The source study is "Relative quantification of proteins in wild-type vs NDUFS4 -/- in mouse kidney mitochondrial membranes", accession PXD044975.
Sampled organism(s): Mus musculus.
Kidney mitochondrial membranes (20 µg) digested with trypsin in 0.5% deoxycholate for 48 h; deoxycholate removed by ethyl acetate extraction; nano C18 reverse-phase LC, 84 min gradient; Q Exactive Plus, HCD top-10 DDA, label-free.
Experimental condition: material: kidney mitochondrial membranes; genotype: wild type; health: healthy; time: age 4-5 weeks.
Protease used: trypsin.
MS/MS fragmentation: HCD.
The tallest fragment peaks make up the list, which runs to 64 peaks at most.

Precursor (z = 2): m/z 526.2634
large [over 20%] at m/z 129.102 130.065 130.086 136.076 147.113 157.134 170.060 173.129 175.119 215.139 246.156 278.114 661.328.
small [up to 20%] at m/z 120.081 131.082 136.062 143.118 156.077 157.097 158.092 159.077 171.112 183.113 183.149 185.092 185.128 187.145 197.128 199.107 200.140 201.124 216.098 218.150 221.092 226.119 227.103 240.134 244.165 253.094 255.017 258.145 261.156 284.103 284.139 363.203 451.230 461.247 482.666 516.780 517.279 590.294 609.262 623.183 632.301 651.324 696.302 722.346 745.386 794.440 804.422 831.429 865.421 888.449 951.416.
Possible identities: {"YGGLAEASQR": "99%"}
Formula: C44H70N14O16
Calculated monoisotopic mass: 1050.5094 Da
Taxon: Mus musculus
Neutral mass: 1050.512 Da
Specificity: one end was not made by the enzyme
Stretches of unproven order: A7-Q9
Fragment assignments:
mz,ion
136.076,immonium Y
158.092,y1-17
175.119,y1
221.092,b2
278.114,b3
461.247,y4
590.294,y5
661.328,y6
831.429,y8
888.449,y9